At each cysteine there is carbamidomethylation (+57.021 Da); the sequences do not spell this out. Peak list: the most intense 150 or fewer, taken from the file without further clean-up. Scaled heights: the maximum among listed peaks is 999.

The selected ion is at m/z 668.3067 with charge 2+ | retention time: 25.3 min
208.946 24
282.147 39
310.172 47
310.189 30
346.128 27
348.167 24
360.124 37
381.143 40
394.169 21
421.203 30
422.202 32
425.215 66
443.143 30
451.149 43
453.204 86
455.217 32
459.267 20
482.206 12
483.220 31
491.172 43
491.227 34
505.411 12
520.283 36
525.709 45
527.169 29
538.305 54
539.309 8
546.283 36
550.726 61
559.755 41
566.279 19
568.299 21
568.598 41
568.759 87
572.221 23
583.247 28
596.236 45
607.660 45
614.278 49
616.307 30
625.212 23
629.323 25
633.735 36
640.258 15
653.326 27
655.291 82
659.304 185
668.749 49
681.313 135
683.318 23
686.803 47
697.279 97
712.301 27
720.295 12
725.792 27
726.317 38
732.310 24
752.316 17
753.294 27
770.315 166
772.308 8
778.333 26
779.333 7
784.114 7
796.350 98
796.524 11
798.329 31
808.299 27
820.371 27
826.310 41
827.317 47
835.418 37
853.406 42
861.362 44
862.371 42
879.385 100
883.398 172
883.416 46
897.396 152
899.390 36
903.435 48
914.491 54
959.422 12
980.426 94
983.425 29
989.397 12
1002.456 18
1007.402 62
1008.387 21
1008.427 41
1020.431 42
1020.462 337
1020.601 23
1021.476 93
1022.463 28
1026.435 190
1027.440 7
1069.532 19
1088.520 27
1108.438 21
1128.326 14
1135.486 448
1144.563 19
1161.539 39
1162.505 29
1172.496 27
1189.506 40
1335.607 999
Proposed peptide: SIDHLDDTEYK, 99%
PTMs: none | Monoisotopic mass: 1334.5990 Da | Share of listed intensity explained: 55% | Bonds covered: 9 of 10 | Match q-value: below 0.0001 | From protein: Apolipoprotein A-I-2 (O57524) | Observed mass: 1334.599 Da | Residues the ladder does not order: S1-I2
Assigned peaks:
y(2)+ 310.172
y(3)-H2O+ 421.203
a(4)+ 425.215
b(4)+ 453.204
a(6)+ 653.326
y(5)+ 655.291
prec-H2O++ 659.304
b(6)+ 681.313
y(6)-H2O+ 752.316
y(6)-NH3+ 753.294
y(6)+ 770.315
b(7)-H2O+ 778.333
b(7)-H2O+ iso1 779.333
b(7)+ 796.350
b(8)-H2O+ 879.385
y(7)+ 883.398
b(8)+ 897.396
y(8)-H2O+ 1002.456
b(9)-H2O+ 1008.427
y(8)+ 1020.462
b(9)+ 1026.435
b(9)+ iso1 1027.440
y(9)+ 1135.486
b(10)+ 1189.506
prec+ 1335.607

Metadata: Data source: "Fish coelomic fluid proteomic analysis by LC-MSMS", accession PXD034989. Peptides were produced with trypsin as the protease. Spectrometer: timsTOF Pro.